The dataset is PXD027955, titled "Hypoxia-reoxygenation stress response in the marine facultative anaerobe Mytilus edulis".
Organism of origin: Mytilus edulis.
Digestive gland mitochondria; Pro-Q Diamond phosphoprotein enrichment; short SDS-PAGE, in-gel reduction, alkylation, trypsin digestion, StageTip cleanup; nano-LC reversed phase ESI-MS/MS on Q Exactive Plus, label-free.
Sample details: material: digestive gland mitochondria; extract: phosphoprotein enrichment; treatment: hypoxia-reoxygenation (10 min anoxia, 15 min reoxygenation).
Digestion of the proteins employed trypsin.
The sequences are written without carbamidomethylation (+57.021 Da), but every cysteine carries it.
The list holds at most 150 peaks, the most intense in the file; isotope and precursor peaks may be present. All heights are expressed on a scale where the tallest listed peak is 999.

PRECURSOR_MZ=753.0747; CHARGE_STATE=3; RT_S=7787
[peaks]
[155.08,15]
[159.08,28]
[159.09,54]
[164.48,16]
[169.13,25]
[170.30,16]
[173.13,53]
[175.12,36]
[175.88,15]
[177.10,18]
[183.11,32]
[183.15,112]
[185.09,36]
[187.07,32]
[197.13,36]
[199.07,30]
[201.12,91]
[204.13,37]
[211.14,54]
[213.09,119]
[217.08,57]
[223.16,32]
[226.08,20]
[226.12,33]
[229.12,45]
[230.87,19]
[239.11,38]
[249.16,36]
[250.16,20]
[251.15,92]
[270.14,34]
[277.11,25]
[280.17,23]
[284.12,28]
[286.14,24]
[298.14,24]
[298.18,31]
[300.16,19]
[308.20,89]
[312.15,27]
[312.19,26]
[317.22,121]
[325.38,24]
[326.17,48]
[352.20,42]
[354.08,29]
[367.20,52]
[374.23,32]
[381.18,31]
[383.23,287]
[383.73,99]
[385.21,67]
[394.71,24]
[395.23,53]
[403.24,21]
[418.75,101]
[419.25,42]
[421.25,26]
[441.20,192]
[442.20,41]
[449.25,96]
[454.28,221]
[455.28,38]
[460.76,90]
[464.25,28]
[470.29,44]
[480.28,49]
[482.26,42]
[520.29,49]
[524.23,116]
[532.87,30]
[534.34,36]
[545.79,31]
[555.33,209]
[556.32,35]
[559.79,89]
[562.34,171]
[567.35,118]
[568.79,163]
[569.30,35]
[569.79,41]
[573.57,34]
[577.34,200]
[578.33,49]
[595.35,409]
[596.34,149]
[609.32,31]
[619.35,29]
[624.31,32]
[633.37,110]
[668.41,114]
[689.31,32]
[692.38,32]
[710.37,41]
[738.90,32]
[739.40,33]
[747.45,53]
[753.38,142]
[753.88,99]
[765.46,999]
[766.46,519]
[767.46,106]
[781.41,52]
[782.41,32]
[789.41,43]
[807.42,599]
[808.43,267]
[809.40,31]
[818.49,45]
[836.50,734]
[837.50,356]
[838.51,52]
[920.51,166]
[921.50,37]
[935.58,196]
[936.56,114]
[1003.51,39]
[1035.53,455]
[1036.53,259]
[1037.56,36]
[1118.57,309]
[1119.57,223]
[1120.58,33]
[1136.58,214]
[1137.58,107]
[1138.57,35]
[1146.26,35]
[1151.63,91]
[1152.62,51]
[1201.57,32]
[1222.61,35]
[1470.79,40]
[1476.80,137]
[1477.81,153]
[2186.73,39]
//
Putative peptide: ADPPLSSLPDLDTVAPLTHLGK
How sure: very strong
Mods: none
Protein: LRRC16 (MEDL_34273, A0A8S3SGV3)
Residues: 909-930
Protein's organism: Mytilus edulis
Precursor neutral mass: 2256.202 Da
Residues whose order the peaks leave open: A1-D2, L5-L8, P9-L11, D12-T13, G21-K22
Peaks accounted for: 159.08 (a2), 187.07 (b2), 204.13 (y2), 284.12 (b3), 298.18 (internal PLS), 308.20 (internal PPL), 312.19 (internal PLT), 317.22 (y3), 326.17 (internal LPD), 352.20 (internal LTH), 374.23 (y7-H2O²⁺), 381.18 (b4), 383.23 (y7²⁺), 383.73 (y7²⁺ M+1), 395.23 (internal PPLS), 418.75 (y8²⁺), 419.25 (y8²⁺ M+1), 441.20 (internal PDLD), 442.20 (internal PDLD M+1), 449.25 (internal PLTH), 454.28 (y4), 455.28 (y4 M+1), 482.26 (internal PPLSS), 555.33 (y5), 562.34 (internal PLTHL), 595.35 (internal PPLSSL), 596.34 (internal PPLSSL M+1), 668.41 (y6), 738.90 (y14²⁺), 739.40 (y14²⁺ M+1), 747.45 (y7-H2O), 765.46 (y7), 766.46 (y7 M+1), 767.46 (y7 M+2), 781.41 (b8), 782.41 (b8 M+1), 818.49 (y8-H2O), 836.50 (y8), 837.50 (y8 M+1), 838.51 (y8 M+2), 935.58 (y9), 1151.63 (y11), 1476.80 (y14), 1477.81 (y14 M+1)